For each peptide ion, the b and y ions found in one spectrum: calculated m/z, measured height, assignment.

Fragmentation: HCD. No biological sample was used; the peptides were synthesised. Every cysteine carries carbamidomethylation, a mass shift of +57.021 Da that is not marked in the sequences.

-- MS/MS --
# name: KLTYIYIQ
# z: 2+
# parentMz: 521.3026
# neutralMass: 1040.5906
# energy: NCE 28
#m/e,Abund,ion
147.08,999,y1
242.19,60,b2
260.16,250,y2
343.23,50,b3
423.22,50,y3
506.30,70,b4
536.31,30,y4
619.38,370,b5
782.44,609,b6
800.42,60,y6
895.53,410,b7
913.50,220,y7

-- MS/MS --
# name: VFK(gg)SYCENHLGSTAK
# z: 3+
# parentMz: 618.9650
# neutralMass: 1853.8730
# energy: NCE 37
#m/e,Abund,ion
147.11,919,y1
218.15,519,y2
247.14,230,b2
319.20,230,y3
357.20,110,y7++
406.23,160,y4
463.25,999,y5
489.28,480,b3
558.76,380,y10++
576.34,949,y6
640.29,330,y11++
683.81,559,y12++
713.39,420,y7
804.88,180,y13++
827.44,360,y8
956.48,340,y9
1116.51,549,y10
1279.55,160,b9
1366.61,340,y12

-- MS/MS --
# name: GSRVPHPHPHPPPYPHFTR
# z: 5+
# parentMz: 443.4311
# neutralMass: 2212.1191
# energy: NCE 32
#m/e,Abund,ion
145.06,30,b2
175.12,140,y1
249.15,20,b5++
276.17,100,y2
280.65,110,y4++
301.16,100,b3
317.67,180,b6++
329.18,280,y5++
338.84,150,y8+++
366.20,80,b7++
368.19,110,b10+++
371.19,260,y9+++
400.23,120,b4
400.54,110,b11+++
410.71,50,y6++
423.24,440,y3
432.90,40,b12+++
434.73,310,b8++
449.23,20,y11+++
459.24,270,y7++
483.26,60,b9++
497.28,30,b5
507.76,999,y8++
527.27,20,y13+++
551.79,619,b10++
556.29,300,y9++
560.29,210,y4
600.31,50,b11++
624.82,20,y10++
634.34,559,b6
657.35,709,y5
731.39,50,b7
778.90,60,b14++
820.41,110,y6
868.45,260,b8
917.46,330,y7
1014.52,90,y8
1111.57,70,y9

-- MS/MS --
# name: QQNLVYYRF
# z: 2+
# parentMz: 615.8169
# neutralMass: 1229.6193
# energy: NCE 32
#m/e,Abund,ion
166.09,40,y1
257.12,90,b2
322.19,90,y2
371.17,60,b3
484.25,20,b4
485.25,220,y3
533.28,190,b8++
648.31,999,y4
747.38,809,y5
860.47,270,y6
974.51,659,y7
1102.57,70,y8

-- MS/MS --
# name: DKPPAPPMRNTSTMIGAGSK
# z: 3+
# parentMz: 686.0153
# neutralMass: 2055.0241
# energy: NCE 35
#m/e,Abund,ion
147.11,692,y1
234.14,176,y2
244.13,154,b2
291.17,285,y3
341.18,88,b3
362.20,143,y4
419.22,351,y5
509.27,22,b5
532.31,121,y6
663.35,66,y7
677.33,77,y13++
725.86,209,y14++
764.40,44,y8
774.39,999,y15++
809.91,241,y16++
834.42,44,b8
851.43,66,y9
858.43,757,y17++
906.96,384,y18++

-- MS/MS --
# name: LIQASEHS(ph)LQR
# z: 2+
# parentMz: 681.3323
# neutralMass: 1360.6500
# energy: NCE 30
#m/e,Abund,ion
175.12,490,y1
227.18,669,b2
303.18,260,y2
355.23,989,b3
416.26,210,y3
426.27,270,b4
468.70,120,y7++
504.22,180,y8++
513.30,80,b5
568.25,699,y9++
624.79,699,y10++
720.32,250,y5
779.40,150,b7
849.36,150,y6
936.39,709,y7
1007.43,999,y8
1135.49,150,y9
1187.55,110,b10